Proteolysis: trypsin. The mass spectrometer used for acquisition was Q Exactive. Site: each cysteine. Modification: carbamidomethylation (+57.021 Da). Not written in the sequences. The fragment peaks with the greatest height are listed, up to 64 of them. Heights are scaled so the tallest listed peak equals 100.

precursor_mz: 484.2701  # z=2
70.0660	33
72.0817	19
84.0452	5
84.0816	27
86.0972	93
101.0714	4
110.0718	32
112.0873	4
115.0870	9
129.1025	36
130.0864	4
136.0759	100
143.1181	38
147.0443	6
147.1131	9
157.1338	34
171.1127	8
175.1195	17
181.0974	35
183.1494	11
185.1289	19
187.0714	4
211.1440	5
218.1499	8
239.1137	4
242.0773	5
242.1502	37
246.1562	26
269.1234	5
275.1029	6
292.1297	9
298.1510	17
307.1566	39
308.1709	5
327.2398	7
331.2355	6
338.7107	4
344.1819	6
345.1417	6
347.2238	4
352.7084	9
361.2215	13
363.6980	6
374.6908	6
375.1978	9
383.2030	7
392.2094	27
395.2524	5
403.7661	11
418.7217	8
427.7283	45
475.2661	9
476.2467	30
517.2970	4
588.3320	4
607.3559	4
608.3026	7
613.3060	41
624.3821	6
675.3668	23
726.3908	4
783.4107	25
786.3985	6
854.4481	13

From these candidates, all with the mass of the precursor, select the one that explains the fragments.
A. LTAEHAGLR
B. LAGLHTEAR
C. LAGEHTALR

Selected: B, LAGLHTEAR. Ion matches (b and y): 3 for A, 14 for B and 9 for C.

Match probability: 99%
Annotation:
84.0452 imm(E-H2O)
86.0972 imm(L/I)
110.0718 imm(H)
112.0873 imm(R-NH3)
143.1181 GL-CO internal
157.1338 a2
171.1127 GL internal
175.1195 y1
185.1289 b2
239.1137 HT internal
242.1502 b3
246.1562 y2
298.1510 y5-H2O^2
307.1566 y5^2
308.1709 GLH internal
363.6980 y6^2
375.1978 y3
383.2030 y7-H2O^2
392.2094 y7^2
418.7217 y8-H2O^2
427.7283 y8^2
475.2661 prec-H2O^2
476.2467 y4
613.3060 y5
726.3908 y6
783.4107 y7
854.4481 y8